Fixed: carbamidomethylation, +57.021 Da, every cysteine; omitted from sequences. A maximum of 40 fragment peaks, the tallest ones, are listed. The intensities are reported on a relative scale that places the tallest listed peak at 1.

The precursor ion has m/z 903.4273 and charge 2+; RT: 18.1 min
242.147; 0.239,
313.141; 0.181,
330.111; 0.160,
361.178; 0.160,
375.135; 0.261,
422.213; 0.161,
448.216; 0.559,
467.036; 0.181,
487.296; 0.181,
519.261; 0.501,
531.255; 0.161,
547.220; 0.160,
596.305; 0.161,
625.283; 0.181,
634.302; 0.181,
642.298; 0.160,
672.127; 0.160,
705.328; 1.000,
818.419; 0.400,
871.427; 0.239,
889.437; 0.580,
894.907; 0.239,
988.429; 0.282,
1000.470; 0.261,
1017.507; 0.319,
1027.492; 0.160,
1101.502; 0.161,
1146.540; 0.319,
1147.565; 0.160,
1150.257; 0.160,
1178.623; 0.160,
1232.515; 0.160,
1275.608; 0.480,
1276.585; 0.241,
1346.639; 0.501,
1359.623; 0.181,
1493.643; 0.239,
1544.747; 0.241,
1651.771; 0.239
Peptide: LQAM(ox)AEEQALADASADR (confidence 0.90)
Theoretical neutral mass: 1804.8261 Da
Precursor error: +7.7 ppm
Share of listed intensity explained: 57%
Bonds covered: 12 of 16
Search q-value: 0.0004
Peak assignments: 242.15: b2; 361.18: y3; 448.22: y4; 519.26: y5; 531.26: b5; 596.31: b6-CH4SO; 642.30: b6-H2O; 705.33: y7; 871.43: y9-H2O; 889.44: y9; 894.91: precursor-NH3++; 988.43: b9; 1000.47: y10-NH3; 1017.51: y10; 1146.54: y11; 1346.64: y13; 1493.64: y14

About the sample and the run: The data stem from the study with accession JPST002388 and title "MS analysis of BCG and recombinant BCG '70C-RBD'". Conditions of this sample: organism: Mycobacterium bovis BCG; medium: Sauton medium; extract: SDS-PAGE gel band, in-gel trypsin digest. The proteins underwent trypsin digestion. The mass spectrometer was TripleTOF 5600.